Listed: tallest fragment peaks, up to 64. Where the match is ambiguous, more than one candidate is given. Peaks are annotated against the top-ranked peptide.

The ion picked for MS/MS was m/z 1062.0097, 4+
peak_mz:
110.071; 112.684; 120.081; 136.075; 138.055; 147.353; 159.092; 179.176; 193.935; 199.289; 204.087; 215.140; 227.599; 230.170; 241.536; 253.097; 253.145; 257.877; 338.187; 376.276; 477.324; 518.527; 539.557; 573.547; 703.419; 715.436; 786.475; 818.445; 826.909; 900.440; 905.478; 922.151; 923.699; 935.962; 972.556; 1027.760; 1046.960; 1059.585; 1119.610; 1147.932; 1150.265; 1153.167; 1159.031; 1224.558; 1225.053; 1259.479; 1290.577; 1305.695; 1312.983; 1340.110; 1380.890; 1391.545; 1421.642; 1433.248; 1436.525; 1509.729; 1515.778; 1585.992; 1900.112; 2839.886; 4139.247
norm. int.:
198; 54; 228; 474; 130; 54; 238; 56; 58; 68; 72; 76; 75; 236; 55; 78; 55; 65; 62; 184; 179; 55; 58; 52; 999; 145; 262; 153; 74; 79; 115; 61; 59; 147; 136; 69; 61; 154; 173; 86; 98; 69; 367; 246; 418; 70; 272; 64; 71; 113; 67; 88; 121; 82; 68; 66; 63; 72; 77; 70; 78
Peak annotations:
y1 376.276
y2 477.324
y4 703.419
y5 818.445
y6 905.478
y8 1119.610
y9 1305.695
b4 715.436
b5 786.475
b6 972.556
b7 1059.585
b19++ 1159.031
b20++ 1224.558
internal-TL 215.140
Imm-H 110.071
Imm-F 120.081
Imm-Y 136.075
Imm-W 159.092
cleaved tag 230.170
b20++ iso1 1225.053
Best hit: [+229.1629]-IVC[+57.0215]LAWSPDNEHFASGGMDMMVYVWTLSDPETK[+229.1629]
Est. probability: 90%
Mods: a TMT 6/10/11-plex tag on the N-terminus, carbamidomethylation on C3 and a TMT 6/10/11-plex tag on K33
Formula: C184[13C]8H288N42[15N]2O56S4
Theoretical neutral mass: 4244.0133 Da
Error: -0.8 ppm
Explained intensity: 61%
Bonds covered: 13 of 32
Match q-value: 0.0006
Neutral mass: 4244.010 Da
Order not fixed by the main ion series: I1-L4, P8-D19, M21-V24, T26-L27, P30-E31

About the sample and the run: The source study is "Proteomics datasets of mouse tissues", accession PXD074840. Organism(s): Mus musculus. Conditions of this sample: strain: C57BL/6N; sex: male and female mixed in TMT set. The protein sample was treated with trypsin for digestion. Instrument = Orbitrap Exploris 240; fragmentation = HCD.